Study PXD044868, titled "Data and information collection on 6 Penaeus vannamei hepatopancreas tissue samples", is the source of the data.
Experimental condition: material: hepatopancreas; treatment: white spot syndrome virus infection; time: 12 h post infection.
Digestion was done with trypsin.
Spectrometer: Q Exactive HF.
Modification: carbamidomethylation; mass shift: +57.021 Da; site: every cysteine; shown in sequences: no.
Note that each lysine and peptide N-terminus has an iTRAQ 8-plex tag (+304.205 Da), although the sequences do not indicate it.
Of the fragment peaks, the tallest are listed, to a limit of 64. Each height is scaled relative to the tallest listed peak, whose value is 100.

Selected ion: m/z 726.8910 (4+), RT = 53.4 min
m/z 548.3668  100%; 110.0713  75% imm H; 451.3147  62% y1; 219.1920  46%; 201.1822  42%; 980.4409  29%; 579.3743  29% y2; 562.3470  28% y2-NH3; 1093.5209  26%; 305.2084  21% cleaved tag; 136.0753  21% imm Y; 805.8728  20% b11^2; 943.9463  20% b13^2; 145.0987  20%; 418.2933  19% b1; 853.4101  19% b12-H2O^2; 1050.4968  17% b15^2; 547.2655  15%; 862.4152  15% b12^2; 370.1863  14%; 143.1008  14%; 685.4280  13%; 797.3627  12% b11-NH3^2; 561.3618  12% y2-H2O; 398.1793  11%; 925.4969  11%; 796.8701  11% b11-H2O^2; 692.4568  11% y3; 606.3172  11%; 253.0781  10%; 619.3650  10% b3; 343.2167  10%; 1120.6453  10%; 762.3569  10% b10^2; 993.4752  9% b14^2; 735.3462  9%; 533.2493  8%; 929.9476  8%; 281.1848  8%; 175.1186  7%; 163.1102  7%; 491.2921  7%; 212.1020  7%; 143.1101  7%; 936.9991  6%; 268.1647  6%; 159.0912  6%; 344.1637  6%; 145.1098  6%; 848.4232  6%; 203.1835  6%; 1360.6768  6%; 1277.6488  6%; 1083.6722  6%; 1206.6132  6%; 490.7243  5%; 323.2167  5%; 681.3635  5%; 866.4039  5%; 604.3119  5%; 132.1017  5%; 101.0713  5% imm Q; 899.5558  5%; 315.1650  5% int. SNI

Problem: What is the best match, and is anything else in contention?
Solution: LSNICSDYEHSLYVNLLQK, probability 0.99
Another precursor seems to contribute: WDEMNILATLHPK (3+), giving y2 548.3668, b2 606.3172, y3 685.4280, y5 899.5558, b5 980.4409, y7 1083.6722, b6 1093.5209, b7 1206.6132, b8 1277.6488